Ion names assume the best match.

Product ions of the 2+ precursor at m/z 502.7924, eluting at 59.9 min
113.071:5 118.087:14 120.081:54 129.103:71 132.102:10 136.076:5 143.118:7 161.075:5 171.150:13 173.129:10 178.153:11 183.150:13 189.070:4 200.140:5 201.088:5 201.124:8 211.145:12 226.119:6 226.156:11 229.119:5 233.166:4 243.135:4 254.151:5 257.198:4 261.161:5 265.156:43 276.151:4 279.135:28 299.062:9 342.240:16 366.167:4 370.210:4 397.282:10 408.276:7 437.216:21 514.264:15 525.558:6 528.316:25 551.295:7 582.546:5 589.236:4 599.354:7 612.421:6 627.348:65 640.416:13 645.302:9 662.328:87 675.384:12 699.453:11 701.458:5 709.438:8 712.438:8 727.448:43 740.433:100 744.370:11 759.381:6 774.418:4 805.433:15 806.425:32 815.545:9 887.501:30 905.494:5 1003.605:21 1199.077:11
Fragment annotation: y1 118.087; y2 265.156; b2 229.119; b4 514.264; b5 627.348; b6 740.433; b7 887.501; a2 201.124; a5 599.354; a6 712.438; Imm-F 120.081
Best hit: DLERILFV (55%) / KEGQAIIFV (30%) / anything else (15%)
Another sequence also explains some of the peaks.
Neutral mass: 1003.570 Da

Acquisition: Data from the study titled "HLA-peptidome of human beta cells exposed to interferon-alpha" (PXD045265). The biological material was derived from Homo sapiens. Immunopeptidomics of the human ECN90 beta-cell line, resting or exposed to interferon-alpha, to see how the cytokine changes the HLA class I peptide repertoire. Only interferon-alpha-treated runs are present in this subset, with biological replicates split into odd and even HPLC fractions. Experimental condition: strain: ECN90 beta-cell line; material: pancreatic beta cells; treatment: interferon-alpha; fraction: odd HPLC fractions pool. Data were acquired on peptides that had not been treated with a protease. Source instrument: Q Exactive HF.